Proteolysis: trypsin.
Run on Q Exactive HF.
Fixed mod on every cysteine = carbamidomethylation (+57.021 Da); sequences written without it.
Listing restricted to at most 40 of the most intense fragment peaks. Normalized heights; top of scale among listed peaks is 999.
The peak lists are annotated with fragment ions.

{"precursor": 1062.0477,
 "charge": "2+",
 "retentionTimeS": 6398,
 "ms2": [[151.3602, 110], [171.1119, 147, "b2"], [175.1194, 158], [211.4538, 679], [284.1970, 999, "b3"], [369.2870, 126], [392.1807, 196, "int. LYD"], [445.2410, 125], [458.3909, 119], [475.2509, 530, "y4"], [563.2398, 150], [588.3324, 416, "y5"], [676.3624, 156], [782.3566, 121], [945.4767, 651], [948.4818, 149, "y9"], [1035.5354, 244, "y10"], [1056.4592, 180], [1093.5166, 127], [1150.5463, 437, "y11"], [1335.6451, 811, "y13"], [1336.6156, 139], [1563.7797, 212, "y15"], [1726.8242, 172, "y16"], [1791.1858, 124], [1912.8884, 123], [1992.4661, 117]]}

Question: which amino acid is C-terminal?
The residue is lysine (K).

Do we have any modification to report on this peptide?
Negative.

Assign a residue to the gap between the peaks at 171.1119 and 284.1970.
The distance between the peaks is 113.0851, which fits the residue mass of leucine or isoleucine (L/I), 113.0841.

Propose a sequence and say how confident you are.
IGLLYDIGQDSSTTAIQEAK, 99%

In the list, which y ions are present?
y4, y5, y9, y10, y11, y13, y15 and y16.

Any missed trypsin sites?
It has none.